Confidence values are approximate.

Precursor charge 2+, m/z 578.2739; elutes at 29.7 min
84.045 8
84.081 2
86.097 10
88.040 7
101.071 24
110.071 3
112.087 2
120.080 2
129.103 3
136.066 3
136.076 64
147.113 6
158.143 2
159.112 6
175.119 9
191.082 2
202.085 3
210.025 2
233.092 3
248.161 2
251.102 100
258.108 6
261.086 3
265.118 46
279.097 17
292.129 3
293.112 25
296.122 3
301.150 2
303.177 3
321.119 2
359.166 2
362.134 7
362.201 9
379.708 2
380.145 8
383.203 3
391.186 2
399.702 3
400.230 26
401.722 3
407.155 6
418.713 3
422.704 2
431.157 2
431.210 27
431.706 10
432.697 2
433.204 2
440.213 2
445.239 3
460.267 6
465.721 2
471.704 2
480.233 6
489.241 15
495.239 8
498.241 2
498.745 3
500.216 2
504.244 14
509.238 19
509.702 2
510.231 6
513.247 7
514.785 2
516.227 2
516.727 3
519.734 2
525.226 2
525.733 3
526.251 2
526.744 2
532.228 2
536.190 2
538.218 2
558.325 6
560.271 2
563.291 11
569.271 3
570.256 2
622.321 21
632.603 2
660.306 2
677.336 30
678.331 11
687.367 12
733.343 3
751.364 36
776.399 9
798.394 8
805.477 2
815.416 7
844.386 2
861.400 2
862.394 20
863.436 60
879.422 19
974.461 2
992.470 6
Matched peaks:
175.119,y1
303.177,y2
400.230,y3
563.291,y4
677.336,y5
776.399,y6
863.436,y7
992.470,y8
293.112,b2
380.145,b3
383.203,y3-NH3
660.306,y5-NH3
974.461,y8-H2O
362.134,b3-H2O
265.118,a2
569.271,parent-H2O++
301.150,internal-SVN
84.045,imm. E-H2O
101.071,imm. Q
112.087,imm. R-NH3
136.076,imm. Y
Putative peptide: YESVNYPQR, probability 99%
Modifications: none; Precursor mass error: -2.1 ppm; Share of listed intensity explained: 39%; Bond coverage: 8 of 8; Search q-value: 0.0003; Taxon: Synechocystis sp.; Order not shown by the fragments: none
Further peaks fit a co-eluting peptide: DYQELM[+15.9949]NTK, 2+, precursor 579.26. Ions: y1 147.113, y2 248.161, b2 279.097, y3 362.201, b3 407.155, y4 509.238, y5 622.321, y6 751.364, y7 879.422

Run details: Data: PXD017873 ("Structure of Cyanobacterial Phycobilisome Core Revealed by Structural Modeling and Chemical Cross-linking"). Sample origin: Synechocystis sp. PCC 6803 substr. GT-S. Conditions of this sample: treatment: BS3 chemical cross-linking. Digestion was done with trypsin. Measurements were performed with Q Exactive HF as the instrument.